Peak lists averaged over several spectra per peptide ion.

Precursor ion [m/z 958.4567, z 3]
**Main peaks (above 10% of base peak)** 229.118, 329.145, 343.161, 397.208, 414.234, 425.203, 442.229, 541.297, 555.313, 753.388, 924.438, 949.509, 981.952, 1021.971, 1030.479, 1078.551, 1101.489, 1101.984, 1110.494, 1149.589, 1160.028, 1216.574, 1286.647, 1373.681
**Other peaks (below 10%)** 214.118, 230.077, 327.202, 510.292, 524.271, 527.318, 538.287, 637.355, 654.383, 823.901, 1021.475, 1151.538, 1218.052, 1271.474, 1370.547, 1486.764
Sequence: IDNVLVC[Carbamidomethyl]PN[Deamidated]SNC[Carbamidomethyl]ISHAEPVSSSFAVR (prob. 90%) or IDNVLVC[Carbamidomethyl]PNSN[Deamidated]C[Carbamidomethyl]ISHAEPVSSSFAVR (prob. 10%)
Elemental formula: C121H193N35O42S2 | Theoretical neutral mass: 2872.3484 Da | Share of listed intensity explained: 93% | Cleavages seen: 16 of 25 | Protein match: Aspartate carbamoyltransferase regulatory chain (pyrI, P0A7F3) | Protein positions: 103-128 | Species: Escherichia coli
Assigned peaks under the best match:
  1030.48 y19++
  1110.49 y20++
  949.51 y9
  442.23 b4
  1160.03 y21++
  343.16 b3
  1216.57 y22++
  1101.98 y20-NH3++
  414.23 a4
  1373.68 y13
  329.15 int(DNV)
  1149.59 y11
  1078.55 y10
  924.44 y17++
  555.31 b5
  1286.65 y12
  981.95 y18++
  1101.49 y20-H2O++
  229.12 b2
  397.21 int(AEPV)
  753.39 y7
  425.20 b4-NH3
  1021.97 y19-NH3++
  230.08 int(DN)
  654.38 b6
  327.20 int(NVL)
  538.29 b5-NH3
  637.36 b6-NH3
  214.12 int(NV)
  527.32 a5
  1021.48 y19-H2O++
  1486.76 y14
  823.90 y15++

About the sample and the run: The sample is from Escherichia coli. Fragmentation by HCD.